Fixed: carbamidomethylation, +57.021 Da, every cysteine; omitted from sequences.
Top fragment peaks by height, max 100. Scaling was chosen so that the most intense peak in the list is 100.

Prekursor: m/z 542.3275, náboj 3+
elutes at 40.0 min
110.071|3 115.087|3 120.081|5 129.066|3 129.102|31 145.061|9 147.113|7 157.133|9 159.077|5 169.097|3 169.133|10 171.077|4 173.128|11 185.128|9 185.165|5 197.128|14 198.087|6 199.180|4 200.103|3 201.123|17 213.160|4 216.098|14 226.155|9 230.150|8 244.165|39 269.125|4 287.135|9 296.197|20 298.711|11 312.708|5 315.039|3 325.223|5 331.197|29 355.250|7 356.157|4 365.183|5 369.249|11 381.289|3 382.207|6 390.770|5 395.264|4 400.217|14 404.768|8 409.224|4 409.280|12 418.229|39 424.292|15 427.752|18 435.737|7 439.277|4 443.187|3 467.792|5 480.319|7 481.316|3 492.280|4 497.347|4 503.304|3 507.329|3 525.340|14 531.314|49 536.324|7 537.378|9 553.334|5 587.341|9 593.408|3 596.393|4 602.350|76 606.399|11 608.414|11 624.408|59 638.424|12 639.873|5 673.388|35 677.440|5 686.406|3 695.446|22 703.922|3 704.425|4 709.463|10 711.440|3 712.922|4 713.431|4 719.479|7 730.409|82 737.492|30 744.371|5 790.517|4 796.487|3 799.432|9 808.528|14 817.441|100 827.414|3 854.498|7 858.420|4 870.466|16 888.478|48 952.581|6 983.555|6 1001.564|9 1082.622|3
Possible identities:
  VTKPVVLASGAALSSPK	0.99
Mods: none | Theoretical neutral mass: 1623.9560 Da | Explained intensity: 82% | Protein match: Vasculin-like protein 1 (GPBP1L1, Q9HC44) | Taxon: Homo sapiens | Precursor neutral mass: 1623.961 Da | Order not shown by the fragments: V1-T2, K3-V5
Fragment matches: 129.066 int GA; 129.102 y1-H2O; 145.061 int SG; 147.113 y1; 157.133 int LA-CO; 159.077 int AS; 169.133 int PV-CO; 173.128 a2; 185.128 int LA; 185.165 int VL-CO; 197.128 int PV; 198.087 int ASG-H2O; 200.103 int GAA; 201.123 b2; 213.160 int VL; 216.098 int ASG; 226.155 y2-H2O; 230.150 int TK; 244.165 y2; 287.135 int ASGA; 296.197 int PVV; 312.708 b6²⁺; 325.223 int KPV; 331.197 y3; 369.249 b7²⁺; 400.217 y4-H2O; 404.768 b8²⁺; 409.224 y9²⁺; 409.280 int PVVL; 418.229 y4; 424.292 int KPVV; 435.737 y10-H2O²⁺; 439.277 b9-H2O²⁺; 467.792 b10-H2O²⁺; 480.319 int PVVLA; 492.280 y11-H2O²⁺; 497.347 a5; 503.304 b11-H2O²⁺; 507.329 b5-H2O; 525.340 b5; 531.314 y5; 536.324 precursor-H2O³⁺; 602.350 y6; 606.399 b6-H2O; 624.408 b6; 639.873 y14-H2O²⁺; 673.388 y7; 703.922 y15-H2O²⁺; 704.425 y15-H2O²⁺ iso1; 712.922 y15²⁺; 719.479 b7-H2O; 730.409 y8; 737.492 b7; 790.517 b8-H2O; 799.432 y9-H2O; 808.528 b8; 817.441 y9; 870.466 y10-H2O; 888.478 y10; 952.581 b10; 983.555 y11-H2O; 1001.564 y11; 1082.622 y12-H2O

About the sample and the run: Source organism: Homo sapiens. Fragmentation used: HCD.